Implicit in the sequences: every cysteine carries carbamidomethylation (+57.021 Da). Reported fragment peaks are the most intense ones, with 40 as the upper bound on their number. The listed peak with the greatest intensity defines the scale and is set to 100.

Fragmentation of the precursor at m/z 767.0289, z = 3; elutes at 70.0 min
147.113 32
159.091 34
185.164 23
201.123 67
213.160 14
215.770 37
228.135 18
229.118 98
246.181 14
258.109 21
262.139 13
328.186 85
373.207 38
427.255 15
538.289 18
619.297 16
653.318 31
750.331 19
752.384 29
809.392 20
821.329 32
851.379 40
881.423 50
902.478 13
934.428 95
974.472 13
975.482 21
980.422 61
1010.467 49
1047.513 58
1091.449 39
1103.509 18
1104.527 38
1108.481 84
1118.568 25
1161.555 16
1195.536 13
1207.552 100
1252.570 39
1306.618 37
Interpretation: ADYDREALLGGQEEVDEYVK (99%)
Elemental formula: C99H151N25O38
Monoisotopic mass: 2298.0652 Da
Matched intensity: 36%
Bonds covered: 12 of 19
From protein: Reticulocalbin-2 (RCN2, Q0VCQ9)
Protein's organism: Bos taurus
Precursor neutral mass: 2298.065 Da
Fragment matches:
147.113 y1+
228.135 internal-LGG
246.181 y2+
427.255 internal-EALL
538.289 y4+
653.318 y5+
752.384 y6+
881.423 y7+
934.428 b8+
975.482 y17++
1010.467 y8+
1047.513 b9+
1104.527 b10+
1161.555 b11+
1195.536 y10+
1252.570 y11+

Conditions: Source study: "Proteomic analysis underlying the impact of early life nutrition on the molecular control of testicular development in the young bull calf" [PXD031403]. This sample is of Bos taurus origin. Sample details: material: testes parenchyma. Protease: trypsin. Peptides were fragmented with HCD and the spectra were recorded on Q Exactive.